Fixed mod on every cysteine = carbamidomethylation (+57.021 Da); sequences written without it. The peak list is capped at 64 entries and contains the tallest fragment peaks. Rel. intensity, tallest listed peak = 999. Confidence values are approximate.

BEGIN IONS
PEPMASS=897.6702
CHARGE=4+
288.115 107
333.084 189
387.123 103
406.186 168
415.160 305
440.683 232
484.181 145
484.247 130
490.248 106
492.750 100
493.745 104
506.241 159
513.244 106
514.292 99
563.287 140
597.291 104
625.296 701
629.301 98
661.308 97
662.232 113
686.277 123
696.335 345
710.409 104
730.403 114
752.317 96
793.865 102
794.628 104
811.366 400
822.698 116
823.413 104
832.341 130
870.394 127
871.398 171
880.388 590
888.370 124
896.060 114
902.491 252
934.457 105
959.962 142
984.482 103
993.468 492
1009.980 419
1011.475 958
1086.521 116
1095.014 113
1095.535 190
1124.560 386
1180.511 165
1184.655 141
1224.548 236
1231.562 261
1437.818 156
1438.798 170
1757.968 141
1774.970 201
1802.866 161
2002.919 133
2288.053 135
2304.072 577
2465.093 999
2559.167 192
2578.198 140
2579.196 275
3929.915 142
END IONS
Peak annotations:
m/z 902.491: y9+
m/z 1802.866: y16+
m/z 1009.980: y18++ +TD
m/z 1095.014: y20++ +GL
m/z 2304.072: y21+ +D
m/z 415.160: b4+
m/z 625.296: b6+ +PL
m/z 696.335: b7+ +A
m/z 811.366: b8+ +D
m/z 1011.475: b10+ +SI
m/z 1124.560: b11+ +L
m/z 896.060: b24+++
m/z 1086.521: y20-NH3++
m/z 2559.167: y23-H2O+
m/z 880.388: b9-H2O+
m/z 993.468: b10-H2O+
m/z 333.084: int CDG
Top hit: M[Oxidation]GE[Dehydrated]VPLADSILCDGLTDAFHNYHMGITAENVAK
Assignment confidence: 35%
Could also be: something unlisted (prob. 65%)
Precursor neutral mass: 3586.652 Da

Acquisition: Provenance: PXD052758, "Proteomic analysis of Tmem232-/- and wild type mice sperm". Sample: Mus musculus. Sample details: material: sperm from caudal epididymis; time: 8 weeks old; multiplexed genotypes: Tmem232 knockout and wild type. The digesting enzyme was trypsin. Instrument: timsTOF Pro. The peak lists were processed by MaxQuant, which moves fragments of known charge to their 1+ m/z.